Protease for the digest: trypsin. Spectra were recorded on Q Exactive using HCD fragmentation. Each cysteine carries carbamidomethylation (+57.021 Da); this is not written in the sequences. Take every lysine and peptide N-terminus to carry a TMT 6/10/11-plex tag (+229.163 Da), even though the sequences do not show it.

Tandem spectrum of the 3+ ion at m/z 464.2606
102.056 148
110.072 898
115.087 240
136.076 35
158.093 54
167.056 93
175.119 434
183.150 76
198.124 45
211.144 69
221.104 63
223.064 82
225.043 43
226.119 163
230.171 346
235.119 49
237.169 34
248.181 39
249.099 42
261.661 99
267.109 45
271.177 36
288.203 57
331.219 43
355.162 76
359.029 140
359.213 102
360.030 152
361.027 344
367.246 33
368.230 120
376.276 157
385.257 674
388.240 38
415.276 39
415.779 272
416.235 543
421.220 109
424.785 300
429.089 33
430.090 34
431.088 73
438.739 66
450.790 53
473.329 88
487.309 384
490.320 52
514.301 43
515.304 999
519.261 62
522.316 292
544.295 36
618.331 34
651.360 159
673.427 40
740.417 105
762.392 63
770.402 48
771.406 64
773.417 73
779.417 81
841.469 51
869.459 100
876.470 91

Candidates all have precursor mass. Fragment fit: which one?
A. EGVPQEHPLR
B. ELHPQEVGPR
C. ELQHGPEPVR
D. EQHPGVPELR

A; EGVPQEHPLR. Counting the matched b and y ions gives 14 for A, 2 for B, 2 for C and 4 for D.

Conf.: 0.99
What each peak is: {"b3": 515.304, "Imm-H": 110.072, "y3": 385.257, "b2": 416.235, "y1": 175.119, "a3": 487.309, "cleaved tag": 230.171, "y4": 522.316, "internal PQ": 226.119, "y5": 651.360, "Imm-E": 102.056, "y3-NH3": 368.230, "b5": 740.417, "b1": 359.213, "b6": 869.459, "y4 2+": 261.661, "y7": 876.470, "y6": 779.417, "internal PL-CO": 183.150, "internal PQE": 355.162, "internal PL": 211.144, "y7 2+": 438.739, "y6-NH3": 762.392, "y2": 288.203, "y1-NH3": 158.093, "a6": 841.469, "internal HP": 235.119, "internal EH": 267.109, "internal PQ-CO": 198.124, "a1": 331.219, "internal EH-H2O": 249.099, "a2": 388.240, "y2-NH3": 271.177, "y3-H2O": 367.246}